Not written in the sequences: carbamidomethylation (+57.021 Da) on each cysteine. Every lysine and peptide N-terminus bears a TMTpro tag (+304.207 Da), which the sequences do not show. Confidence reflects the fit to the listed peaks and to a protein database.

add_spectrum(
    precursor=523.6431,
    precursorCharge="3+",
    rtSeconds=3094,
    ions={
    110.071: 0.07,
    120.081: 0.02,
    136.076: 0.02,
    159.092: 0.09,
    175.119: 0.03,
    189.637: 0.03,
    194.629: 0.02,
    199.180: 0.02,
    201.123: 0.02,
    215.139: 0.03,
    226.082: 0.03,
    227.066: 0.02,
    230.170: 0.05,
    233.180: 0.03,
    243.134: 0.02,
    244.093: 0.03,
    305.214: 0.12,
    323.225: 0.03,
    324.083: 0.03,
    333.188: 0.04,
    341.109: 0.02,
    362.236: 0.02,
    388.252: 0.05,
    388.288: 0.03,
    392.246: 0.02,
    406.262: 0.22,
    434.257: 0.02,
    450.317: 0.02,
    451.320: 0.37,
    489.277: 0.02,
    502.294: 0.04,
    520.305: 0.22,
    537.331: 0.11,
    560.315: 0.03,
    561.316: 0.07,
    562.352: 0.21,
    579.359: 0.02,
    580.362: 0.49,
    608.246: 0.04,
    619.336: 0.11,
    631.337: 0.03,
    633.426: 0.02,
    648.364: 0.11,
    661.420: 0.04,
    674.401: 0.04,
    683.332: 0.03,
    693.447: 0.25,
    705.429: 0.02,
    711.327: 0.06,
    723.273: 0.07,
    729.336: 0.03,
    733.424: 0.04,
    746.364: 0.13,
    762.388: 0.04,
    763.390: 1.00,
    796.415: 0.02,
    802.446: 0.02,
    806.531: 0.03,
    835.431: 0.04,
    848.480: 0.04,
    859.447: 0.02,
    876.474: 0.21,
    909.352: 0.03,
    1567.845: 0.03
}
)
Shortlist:
#1 TNQDLLEK 99%
Elemental formula: C56[13C]14H119N13[15N]4O22
Calculated mass: 1567.9067 Da
Precursor error: +0.5 ppm
Cleavages seen: 7 of 7
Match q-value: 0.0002
Protein match: Janus kinase and microtubule-interacting protein 1 (Jakmip1, Q3SWS9)
Protein positions: 562-569
Precursor neutral mass: 1567.907 Da
Residues the ladder does not order: none
Peaks accounted for:
| m/z | ion |
|---|---|
| 215.139 | int(LE-CO) |
| 243.134 | int(LE) |
| 244.093 | int(QD) |
| 305.214 | tag ion |
| 406.262 | b1 |
| 451.320 | y1 |
| 502.294 | b2-H2O |
| 520.305 | b2 |
| 562.352 | y2-H2O |
| 580.362 | y2 |
| 631.337 | b3-NH3 |
| 648.364 | b3 |
| 693.447 | y3 |
| 746.364 | b4-NH3 |
| 763.390 | b4 |
| 806.531 | y4 |
| 848.480 | a5 |
| 859.447 | b5-NH3 |
| 876.474 | b5 |

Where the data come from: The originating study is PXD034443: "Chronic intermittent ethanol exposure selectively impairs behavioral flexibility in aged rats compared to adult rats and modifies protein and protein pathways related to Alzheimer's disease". The sample is from Rattus norvegicus. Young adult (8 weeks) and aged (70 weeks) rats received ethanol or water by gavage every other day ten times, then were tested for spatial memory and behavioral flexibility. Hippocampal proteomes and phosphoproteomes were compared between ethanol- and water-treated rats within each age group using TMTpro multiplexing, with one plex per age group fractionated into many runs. Sample details: material: hippocampus; time: aged (70 weeks old at start); tmt mix: ethanol gavage and water gavage rats; fraction: 22. Protease used: trypsin. The instrument in this experiment was Q Exactive HF.